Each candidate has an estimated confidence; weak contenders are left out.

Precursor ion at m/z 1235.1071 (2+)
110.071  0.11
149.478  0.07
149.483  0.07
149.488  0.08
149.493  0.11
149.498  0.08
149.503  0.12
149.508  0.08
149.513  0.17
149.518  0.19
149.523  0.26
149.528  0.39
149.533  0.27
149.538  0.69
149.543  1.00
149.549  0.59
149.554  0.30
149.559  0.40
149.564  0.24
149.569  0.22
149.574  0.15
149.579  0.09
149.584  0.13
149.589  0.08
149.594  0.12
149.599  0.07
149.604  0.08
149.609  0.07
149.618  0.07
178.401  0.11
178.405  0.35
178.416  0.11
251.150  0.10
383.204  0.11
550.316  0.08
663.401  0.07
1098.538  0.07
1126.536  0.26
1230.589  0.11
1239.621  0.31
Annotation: 1239.621 -> b9, 1126.536 -> b8, 1230.589 -> y12, 383.204 -> y3, 110.071 -> immonium H, 550.316 -> b3, 663.401 -> b4, 1098.538 -> a8
Best match: (tmtpro)-SGTIC(cam)SSELPGAFEAAGFHLN
Certainty: good
Molecular formula: C102[13C]7H166N26[15N]2O35S
Theoretical neutral mass: 2468.1967 Da
Precursor mass error: +1.2 ppm
Intensity explained: 14%
Cleavages seen: 5 of 20
Source protein: Calpain small subunit 1 (CAPNS1, P04632)
Position in protein: 186-206
Neutral mass: 2468.200 Da
Specificity: one end was not made by the enzyme

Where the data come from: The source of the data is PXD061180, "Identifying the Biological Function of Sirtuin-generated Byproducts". Sample from Homo sapiens. The sample: strain: HCT116; material: cell lysate; extract: soluble fraction after 48-58 °C heat gradient; multiplexed treatments: water control, O-acetyl-ADP-ribose, ADP-ribose, nicotinamide, NAD, AMP (1 mM each). Proteolysis: trypsin. Peptides were fragmented with HCD and the spectra were recorded on Orbitrap Fusion Lumos.